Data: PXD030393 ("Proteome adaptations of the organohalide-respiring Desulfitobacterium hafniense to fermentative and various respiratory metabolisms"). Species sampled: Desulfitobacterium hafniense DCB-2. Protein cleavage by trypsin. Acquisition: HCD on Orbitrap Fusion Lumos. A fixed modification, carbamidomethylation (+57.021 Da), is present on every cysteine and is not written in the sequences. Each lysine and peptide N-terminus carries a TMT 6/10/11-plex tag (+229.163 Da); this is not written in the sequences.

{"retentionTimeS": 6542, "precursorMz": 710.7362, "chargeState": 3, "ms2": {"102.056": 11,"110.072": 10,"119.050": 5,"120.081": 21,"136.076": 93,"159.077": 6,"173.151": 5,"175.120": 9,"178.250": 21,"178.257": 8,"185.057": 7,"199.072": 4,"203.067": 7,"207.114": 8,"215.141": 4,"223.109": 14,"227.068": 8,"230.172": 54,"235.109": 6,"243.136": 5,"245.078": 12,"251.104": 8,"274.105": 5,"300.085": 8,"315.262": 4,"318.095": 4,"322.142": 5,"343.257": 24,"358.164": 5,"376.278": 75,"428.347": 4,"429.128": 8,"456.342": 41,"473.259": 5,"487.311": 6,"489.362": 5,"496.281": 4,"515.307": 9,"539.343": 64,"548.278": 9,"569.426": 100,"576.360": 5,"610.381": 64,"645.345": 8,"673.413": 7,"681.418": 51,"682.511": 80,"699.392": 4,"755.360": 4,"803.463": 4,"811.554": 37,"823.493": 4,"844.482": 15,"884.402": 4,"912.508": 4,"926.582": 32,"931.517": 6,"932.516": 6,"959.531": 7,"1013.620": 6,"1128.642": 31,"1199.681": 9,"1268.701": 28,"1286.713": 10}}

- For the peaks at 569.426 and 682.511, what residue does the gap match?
  The observed gap, 113.085, agrees with the residue mass of leucine or isoleucine (L/I), 113.084.

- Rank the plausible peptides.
  LLLIEDSN[Deamidated]ASYAAYK - very strong

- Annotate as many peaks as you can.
  569.426 (b3) | 136.076 (Imm-Y) | 682.511 (b4) | 376.278 (y1) | 539.343 (y2) | 610.381 (y3) | 230.172 (cleaved tag) | 681.418 (y4) | 456.342 (b2) | 811.554 (b5) | 926.582 (b6) | 1128.642 (b8) | 1268.701 (b10-H2O) | 343.257 (b1) | 844.482 (y5) | 223.109 (SY-CO internal) | 245.078 (ED internal) | 102.056 (Imm-E) | 1286.713 (b10) | 1199.681 (b9) | 207.114 (YA-CO internal) | 300.085 (DSN[Deamidated]-H2O internal) | 227.068 (ED-H2O internal) | 251.104 (SY internal) | 185.057 (DS-H2O internal) | 203.067 (DS internal) | 159.077 (AS internal) | 932.516 (y6 13C) | 1013.620 (b7) | 931.517 (y6) | 235.109 (YA internal) | 243.136 (IE internal) | 358.164 (IED internal) | 322.142 (ASY internal) | 274.105 (SN[Deamidated]A internal) | 428.347 (a2) | 215.141 (IE-CO internal) | 318.095 (DSN[Deamidated] internal) | 315.262 (a1)

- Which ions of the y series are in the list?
  y1, y2, y3, y4, y5 and y6.